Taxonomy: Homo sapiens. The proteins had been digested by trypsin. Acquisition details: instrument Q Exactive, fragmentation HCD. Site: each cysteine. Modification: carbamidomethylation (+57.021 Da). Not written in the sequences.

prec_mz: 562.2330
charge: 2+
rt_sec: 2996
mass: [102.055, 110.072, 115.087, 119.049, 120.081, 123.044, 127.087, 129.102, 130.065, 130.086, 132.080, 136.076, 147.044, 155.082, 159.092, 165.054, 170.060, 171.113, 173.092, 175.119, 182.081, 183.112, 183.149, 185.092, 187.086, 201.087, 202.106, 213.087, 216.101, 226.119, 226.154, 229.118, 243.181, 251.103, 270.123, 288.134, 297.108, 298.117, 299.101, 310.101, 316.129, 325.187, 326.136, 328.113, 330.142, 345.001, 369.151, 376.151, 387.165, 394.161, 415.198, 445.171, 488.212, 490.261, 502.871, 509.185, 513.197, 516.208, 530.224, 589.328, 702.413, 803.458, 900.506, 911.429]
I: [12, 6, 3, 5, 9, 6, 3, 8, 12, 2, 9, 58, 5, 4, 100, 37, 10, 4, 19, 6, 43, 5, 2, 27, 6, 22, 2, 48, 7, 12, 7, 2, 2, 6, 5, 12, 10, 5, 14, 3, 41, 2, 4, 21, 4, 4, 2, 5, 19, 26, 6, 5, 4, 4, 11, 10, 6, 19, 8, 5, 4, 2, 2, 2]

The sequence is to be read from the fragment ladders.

Converting the precursor at m/z 562.2330 (2+) to neutral mass gives 1122.451 Da.

From a start of water plus a proton (19.018), the y ions read from the C-terminal end:
y1 182.081: +163.063 = Y
y2 297.108: +115.027 = D
y3 394.161: +97.053 = P
y4 509.185: +115.024 = D
Beyond the last y ion, up to the whole peptide (MH+): 614.27 = a stretch of undetermined residues

Series: b; read from: N-terminus; start: a proton (1.007):
b2 201.087: +200.080 = a gap, perhaps A + E
b3 387.165: +186.078 = W
b4 516.208: +129.043 = E

Joining the ladders at b 516.208 and y 509.185: 99.07 = V

Result: [gap 200.080]WEVDPDY, incomplete where a mass is shown.

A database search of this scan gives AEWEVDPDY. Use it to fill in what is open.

Gap 200.080 -> AE (200.080)
Whole peptide: calculated 1122.451 Da, measured 1122.451.

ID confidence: very strong, 99%
Assignments: E immonium (102.055); Y immonium (136.076); W immonium (159.092); a_2 (173.092); y_1 (182.081); int. DP-CO (185.092); b_2 (201.087); int. DP (213.087); int. EV (229.118); int. EW-CO (288.134); y_2 (297.108); int. EW-H2O (298.117); int. EW (316.129); int. DPD (328.113); b_3-H2O (369.151); y_3-H2O (376.151); b_3 (387.165); y_3 (394.161); int. WEV (415.198); int. EWE (445.171); a_4 (488.212); y_4 (509.185); b_4 (516.208); int. WEVD (530.224)